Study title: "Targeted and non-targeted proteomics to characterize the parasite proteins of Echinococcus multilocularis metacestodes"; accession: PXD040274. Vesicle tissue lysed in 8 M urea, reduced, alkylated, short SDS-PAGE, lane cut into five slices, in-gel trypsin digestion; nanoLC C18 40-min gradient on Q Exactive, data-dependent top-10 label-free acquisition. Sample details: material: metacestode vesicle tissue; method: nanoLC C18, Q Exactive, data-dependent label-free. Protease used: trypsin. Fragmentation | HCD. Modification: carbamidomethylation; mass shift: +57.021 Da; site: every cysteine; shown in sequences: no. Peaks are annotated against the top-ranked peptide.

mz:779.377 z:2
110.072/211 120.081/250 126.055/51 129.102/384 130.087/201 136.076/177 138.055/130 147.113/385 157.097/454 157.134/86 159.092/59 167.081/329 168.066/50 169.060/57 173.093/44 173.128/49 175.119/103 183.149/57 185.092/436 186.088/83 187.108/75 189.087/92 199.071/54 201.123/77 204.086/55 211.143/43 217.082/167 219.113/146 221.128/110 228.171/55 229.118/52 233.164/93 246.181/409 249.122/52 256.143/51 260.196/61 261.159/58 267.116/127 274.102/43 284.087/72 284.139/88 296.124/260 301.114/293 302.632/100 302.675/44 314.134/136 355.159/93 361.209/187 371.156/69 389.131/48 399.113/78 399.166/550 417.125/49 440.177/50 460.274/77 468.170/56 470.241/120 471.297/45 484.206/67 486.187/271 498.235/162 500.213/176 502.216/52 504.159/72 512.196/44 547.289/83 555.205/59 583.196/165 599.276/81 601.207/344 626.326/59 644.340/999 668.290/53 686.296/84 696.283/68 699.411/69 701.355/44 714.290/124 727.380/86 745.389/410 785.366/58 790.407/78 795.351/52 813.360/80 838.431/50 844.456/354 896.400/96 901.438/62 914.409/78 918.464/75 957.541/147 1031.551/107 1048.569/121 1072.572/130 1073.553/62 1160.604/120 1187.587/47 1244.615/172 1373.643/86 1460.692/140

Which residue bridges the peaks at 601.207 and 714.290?
Peak-to-peak difference 113.083; matches leucine or isoleucine (L/I), residue mass 113.084.

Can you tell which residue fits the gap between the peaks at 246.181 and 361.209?
The interval measures 115.028 and matches aspartate (D), residue mass 115.027.

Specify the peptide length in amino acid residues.
The peptide has 14 residues.

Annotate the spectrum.
644.34 is y5, 399.17 is internal PWD, 157.10 is a2, 185.09 is b2, 745.39 is y6, 246.18 is y2, 147.11 is y1, 129.10 is y1-H2O, 844.46 is y7, 601.21 is b6, 167.08 is b2-H2O, 486.19 is b5, 296.12 is b3-H2O, 130.09 is y1-NH3, 361.21 is y3, 500.21 is internal TPWD, 1244.62 is y11, 217.08 is internal SE, 583.20 is b6-H2O, 498.24 is internal PWDV, 957.54 is y8, 1460.69 is y13, 314.13 is b3, 1072.57 is y9, 714.29 is b7, 896.40 is b9-H2O, 189.09 is internal SE-CO, 284.14 is internal PW, 727.38 is y6-H2O, 686.30 is a7, 547.29 is y4, 813.36 is b8, 914.41 is b9, 201.12 is internal VT, 371.16 is b4, 696.28 is b7-H2O, 159.09 is imm. W, 626.33 is y5-H2O, 785.37 is a8, 468.17 is b5-H2O, 228.17 is y2-H2O, 199.07 is internal SE-H2O, 229.12 is internal DI, 795.35 is b8-H2O, 256.14 is internal PW-CO, 417.13 is internal EGDD, 173.13 is internal VT-CO, 389.13 is internal SEGD, 1187.59 is y10, 274.10 is internal SEG

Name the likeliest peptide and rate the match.
* PSEGDDIVTPWDVK: 0.99